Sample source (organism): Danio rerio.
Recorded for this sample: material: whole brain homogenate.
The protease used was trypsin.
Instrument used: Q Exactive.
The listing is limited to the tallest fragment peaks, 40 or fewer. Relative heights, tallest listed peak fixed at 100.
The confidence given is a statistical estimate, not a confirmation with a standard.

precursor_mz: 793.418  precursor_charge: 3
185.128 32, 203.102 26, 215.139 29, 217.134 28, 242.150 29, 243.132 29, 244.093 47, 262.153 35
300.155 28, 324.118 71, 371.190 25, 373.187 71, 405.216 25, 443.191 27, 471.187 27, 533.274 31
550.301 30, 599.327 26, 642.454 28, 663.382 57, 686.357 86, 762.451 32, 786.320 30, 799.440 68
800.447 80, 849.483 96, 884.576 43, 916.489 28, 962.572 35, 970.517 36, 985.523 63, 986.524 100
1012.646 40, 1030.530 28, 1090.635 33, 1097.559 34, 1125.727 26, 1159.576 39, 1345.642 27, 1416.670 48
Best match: ALDALREFNEEGALSVLQQFK, 99%
Mods: none | Calculated monoisotopic mass: 2377.2278 Da | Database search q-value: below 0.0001 | Protein's organism: Danio rerio | Precursor neutral mass: 2377.232 Da
Ions assigned: 185.13 is b2+, 242.15 is internal-GAL, 300.16 is b3+, 371.19 is b4+, 405.22 is y3-NH3+, 533.27 is y4-NH3+, 550.30 is y4+, 663.38 is y5+, 762.45 is y6+, 849.48 is y7+, 916.49 is b8+, 962.57 is y8+, 1030.53 is b9+, 1090.64 is y10+, 1097.56 is y19++, 1159.58 is b10+, 1345.64 is b12+, 1416.67 is b13+
Apparently also in the isolation window: ETSGSLQEILLAVVK, 2+, precursor 793.95. Ions: 642.45 is y6+, 884.58 is y8+, 1012.65 is y9+, 1125.73 is y10+